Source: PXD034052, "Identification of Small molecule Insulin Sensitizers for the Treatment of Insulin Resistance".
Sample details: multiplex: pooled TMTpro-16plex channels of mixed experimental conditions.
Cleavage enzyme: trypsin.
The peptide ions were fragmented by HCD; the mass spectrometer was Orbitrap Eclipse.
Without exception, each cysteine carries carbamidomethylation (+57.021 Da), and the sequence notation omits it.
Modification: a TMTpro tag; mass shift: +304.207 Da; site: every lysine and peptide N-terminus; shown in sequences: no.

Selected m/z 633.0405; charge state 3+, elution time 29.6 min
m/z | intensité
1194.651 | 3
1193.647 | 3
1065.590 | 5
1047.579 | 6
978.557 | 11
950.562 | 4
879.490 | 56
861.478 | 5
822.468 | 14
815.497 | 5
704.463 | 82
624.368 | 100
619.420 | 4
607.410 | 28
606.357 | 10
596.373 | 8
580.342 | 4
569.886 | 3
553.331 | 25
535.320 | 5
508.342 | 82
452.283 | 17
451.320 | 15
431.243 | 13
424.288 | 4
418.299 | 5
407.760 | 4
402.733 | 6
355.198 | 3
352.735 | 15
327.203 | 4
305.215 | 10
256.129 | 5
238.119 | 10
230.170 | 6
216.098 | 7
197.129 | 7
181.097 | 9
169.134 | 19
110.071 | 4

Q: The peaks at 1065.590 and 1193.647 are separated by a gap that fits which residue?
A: The spacing of 128.057 matches glutamine (Q), whose residue mass is 128.059.

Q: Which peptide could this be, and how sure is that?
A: {"FTAPTGVSQPVGK": "very strong"}

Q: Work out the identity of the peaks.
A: b3 at 624.368, y2 at 508.342, y4 at 704.463, b6 at 879.490, y3 at 607.410, b2 at 553.331, internal PV-CO at 169.134, b1 at 452.283, y1 at 451.320, y4 2+ at 352.735, b5 at 822.468, b7 at 978.557, internal PTG-H2O at 238.119, b3-H2O at 606.357, whole tag at 305.215, a3 at 596.373, internal PV at 197.129, internal SQ at 216.098, b8-H2O at 1047.579, y5-NH3 at 815.497, b8 at 1065.590, b6-H2O at 861.478, b2-H2O at 535.320, internal PTG at 256.129, a7 at 950.562, a1 at 424.288, y9-NH3 2+ at 580.342, b9 iso1 at 1194.651, b9 at 1193.647, internal PTGV at 355.198

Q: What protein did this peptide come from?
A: Transmembrane protein 237 (Tmem237, Q3V0J1), residues 188 to 200.

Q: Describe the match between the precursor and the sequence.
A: The calculated m/z equals 633.0395; accordingly, the error equals +1.6 ppm.

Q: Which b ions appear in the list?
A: b1, b2, b3, b5, b6, b7, b8 and b9.